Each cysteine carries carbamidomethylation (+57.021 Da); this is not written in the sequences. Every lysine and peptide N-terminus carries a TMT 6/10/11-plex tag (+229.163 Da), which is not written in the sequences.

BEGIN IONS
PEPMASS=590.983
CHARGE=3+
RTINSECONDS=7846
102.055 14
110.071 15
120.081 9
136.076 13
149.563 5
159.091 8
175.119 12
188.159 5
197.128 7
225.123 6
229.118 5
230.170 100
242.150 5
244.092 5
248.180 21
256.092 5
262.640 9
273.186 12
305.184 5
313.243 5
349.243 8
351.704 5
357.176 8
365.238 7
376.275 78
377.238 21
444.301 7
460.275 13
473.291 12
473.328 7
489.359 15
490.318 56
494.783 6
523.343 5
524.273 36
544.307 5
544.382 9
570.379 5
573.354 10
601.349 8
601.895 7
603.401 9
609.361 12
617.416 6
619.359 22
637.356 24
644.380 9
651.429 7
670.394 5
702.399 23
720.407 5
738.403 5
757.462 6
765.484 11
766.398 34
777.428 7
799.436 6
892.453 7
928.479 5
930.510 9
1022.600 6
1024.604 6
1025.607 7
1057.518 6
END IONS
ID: FM[Oxidation]IELDGTENK 99%
Mods: oxidation on M2
Calculated monoisotopic mass: 1769.9275 Da
Matched intensity: 64%
Bond coverage: 10 of 10
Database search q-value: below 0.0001
Explained peaks: {"y1": 376.275, "y2": 490.318, "y3": 619.359, "y4": 720.407, "y5": 777.428, "y6": 892.453, "b1": 377.238, "b2": 524.273, "b3": 637.356, "b4": 766.398, "y2-NH3": 473.291, "y3-H2O": 601.349, "y4-H2O": 702.399, "y4-H2O++": 351.704, "b2-CH4SO": 460.275, "b3-CH4SO": 573.354, "b6-CH4SO": 930.510, "a1": 349.243, "a3": 609.361, "a4": 738.403, "int(LD)": 229.118, "int(EN)": 244.092, "immonium E": 102.055, "immonium F": 120.081, "intact tag": 230.170}
Probable co-eluting peptide: LTPEEEEILNK, 3+, precursor 591.67. Ions: b2 444.301, y3 603.401, b4 670.394, b5 799.436, b6 928.479, b7 1057.518

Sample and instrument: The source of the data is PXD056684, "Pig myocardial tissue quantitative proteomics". The sample was obtained from Sus scrofa domesticus. Myocardial proteins were digested with trypsin on 30K filters and labelled with TMT10plex. Peptides were separated on a 50 cm C18 nano-column with a 300 min gradient and analysed on an Orbitrap Fusion by DDA with HCD fragmentation. Sample details: strain: Large White; material: myocardial tissue. Digestion: trypsin. The instrument was Orbitrap Fusion, and the fragmentation method was HCD.